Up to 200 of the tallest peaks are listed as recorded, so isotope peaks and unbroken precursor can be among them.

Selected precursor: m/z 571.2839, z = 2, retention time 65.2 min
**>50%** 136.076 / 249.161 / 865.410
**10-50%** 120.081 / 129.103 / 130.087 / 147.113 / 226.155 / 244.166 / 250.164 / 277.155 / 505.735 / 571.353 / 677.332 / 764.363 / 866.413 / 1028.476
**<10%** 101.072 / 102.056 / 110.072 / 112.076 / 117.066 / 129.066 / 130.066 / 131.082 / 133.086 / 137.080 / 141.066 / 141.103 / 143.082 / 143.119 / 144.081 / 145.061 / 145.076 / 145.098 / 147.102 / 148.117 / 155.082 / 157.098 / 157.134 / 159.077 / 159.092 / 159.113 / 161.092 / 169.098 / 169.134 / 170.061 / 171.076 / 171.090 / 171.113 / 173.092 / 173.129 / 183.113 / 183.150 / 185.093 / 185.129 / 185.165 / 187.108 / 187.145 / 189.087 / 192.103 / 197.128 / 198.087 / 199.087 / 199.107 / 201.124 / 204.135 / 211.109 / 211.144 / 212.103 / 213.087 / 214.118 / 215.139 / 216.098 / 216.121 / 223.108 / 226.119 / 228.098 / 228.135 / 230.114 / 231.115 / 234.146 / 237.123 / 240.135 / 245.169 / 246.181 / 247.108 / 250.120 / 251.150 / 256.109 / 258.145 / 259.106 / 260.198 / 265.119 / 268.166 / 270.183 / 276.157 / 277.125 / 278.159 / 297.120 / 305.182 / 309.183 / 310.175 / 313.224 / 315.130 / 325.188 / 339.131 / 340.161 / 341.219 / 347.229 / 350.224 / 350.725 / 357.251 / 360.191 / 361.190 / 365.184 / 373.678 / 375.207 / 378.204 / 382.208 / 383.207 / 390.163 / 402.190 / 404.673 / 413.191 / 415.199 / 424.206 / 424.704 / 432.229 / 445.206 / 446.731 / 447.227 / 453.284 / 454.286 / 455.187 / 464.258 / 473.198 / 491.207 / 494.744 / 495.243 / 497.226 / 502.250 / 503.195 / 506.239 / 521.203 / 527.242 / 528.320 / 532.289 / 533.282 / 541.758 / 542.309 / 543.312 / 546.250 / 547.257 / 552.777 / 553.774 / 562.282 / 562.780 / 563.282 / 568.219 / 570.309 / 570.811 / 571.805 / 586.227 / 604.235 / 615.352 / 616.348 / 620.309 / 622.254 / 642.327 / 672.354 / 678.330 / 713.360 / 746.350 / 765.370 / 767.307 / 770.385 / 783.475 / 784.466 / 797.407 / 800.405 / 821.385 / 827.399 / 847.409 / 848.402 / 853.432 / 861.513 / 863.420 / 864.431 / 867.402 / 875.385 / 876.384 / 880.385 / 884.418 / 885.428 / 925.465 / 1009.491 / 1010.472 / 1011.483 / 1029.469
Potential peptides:
#1 LYTSGSTGMPK (prob. 99%)
Modifications: none; Calculated mass: 1140.5485 Da; Explained intensity: 63%; Protein: Acetyl-coenzyme A synthetase 2-like, mitochondrial (ACSS1, Q9NUB1); Residues: 292-302
Marked peaks: 147.113 is y1; 244.166 is y2; 375.207 is y3; 432.229 is y4; 533.282 is y5; 620.309 is y6; 677.332 is y7; 764.363 is y8; 865.410 is y9; 1028.476 is y10; 277.155 is b2; 378.204 is b3; 129.103 is y1-H2O; 130.087 is y1-NH3; 226.155 is y2-H2O; 415.199 is y4-NH3; 746.350 is y8-H2O; 373.678 is y8-H2O 2+; 847.409 is y9-H2O; 424.206 is y9-H2O 2+; 1010.472 is y10-H2O; 505.735 is y10-H2O 2+; 360.191 is b3-H2O; 880.385 is b9-H2O; 249.161 is a2; 562.282 is precursor-H2O 2+; 117.066 is SG-CO internal; 131.082 is TG-CO internal; 141.066 is TG-H2O internal; 145.061 is SG internal; 159.077 is TG internal; 161.092 is TS-CO internal; 171.076 is TS-H2O internal; 189.087 is TS internal; 237.123 is YT-CO internal; 247.108 is YT-H2O internal; 265.119 is YT internal; 136.076 is immonium Y; 137.080 is immonium Y M+1; 148.117 is y1 M+1; 245.169 is y2 M+1; 250.164 is a2 M+1; 278.159 is b2 M+1; 424.704 is y9-H2O 2+ M+1; 506.239 is y10-H2O 2+ M+1; 562.780 is precursor-H2O 2+ M+1; 563.282 is precursor-H2O 2+ M+2; 678.330 is y7 M+1; 765.370 is y8 M+1; 866.413 is y9 M+1; 1011.483 is y10-H2O M+1

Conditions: Origin (species): Homo sapiens. Sample details: material: colorectal tissue, microdissected cells (FFPE); clinical group: normal mucosa. MS/MS fragmentation: HCD.